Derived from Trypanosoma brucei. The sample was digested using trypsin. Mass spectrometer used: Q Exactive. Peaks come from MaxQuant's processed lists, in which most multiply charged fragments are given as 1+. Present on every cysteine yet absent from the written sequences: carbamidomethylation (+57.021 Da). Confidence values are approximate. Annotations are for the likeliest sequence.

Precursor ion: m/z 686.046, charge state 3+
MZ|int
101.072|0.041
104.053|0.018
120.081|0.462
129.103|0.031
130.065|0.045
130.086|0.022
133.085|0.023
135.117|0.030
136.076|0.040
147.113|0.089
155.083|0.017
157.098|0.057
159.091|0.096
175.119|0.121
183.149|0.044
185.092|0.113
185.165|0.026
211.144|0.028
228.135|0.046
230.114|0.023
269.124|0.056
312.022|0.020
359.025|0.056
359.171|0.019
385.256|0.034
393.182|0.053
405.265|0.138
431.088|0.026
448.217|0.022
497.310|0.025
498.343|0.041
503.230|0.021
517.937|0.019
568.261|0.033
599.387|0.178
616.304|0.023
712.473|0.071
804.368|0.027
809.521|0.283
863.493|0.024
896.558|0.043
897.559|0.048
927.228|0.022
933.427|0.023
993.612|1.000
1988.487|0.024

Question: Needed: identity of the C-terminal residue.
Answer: Arginine, symbol R.

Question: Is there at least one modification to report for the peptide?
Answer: The answer is no.

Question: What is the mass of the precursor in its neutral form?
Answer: It is 2055.116 Da, since (m/z − 1.00728) × 3 gives that value.

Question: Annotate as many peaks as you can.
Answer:
  175.12 y1 +R
  385.26 y3 +PL
  498.34 y4 +I
  599.39 y5 +T
  712.47 y6 +L
  809.52 y7 +P
  405.27 y7^2
  896.56 y8 +S
  993.61 y9 +P
  497.31 y9^2
  448.22 b4
  359.17 b3-H2O
  155.08 internal-PG
  157.10 internal-PS-CO
  183.15 internal-IP-CO
  185.09 internal-PS
  211.14 internal-IP
  230.11 internal-TQ
  269.12 internal-PGN
  101.07 imm(Q)
  120.08 imm(F)
  897.56 y8+i

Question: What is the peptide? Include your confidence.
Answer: FTQAPGNSFIPSPLTIPLR (prob. 0.99)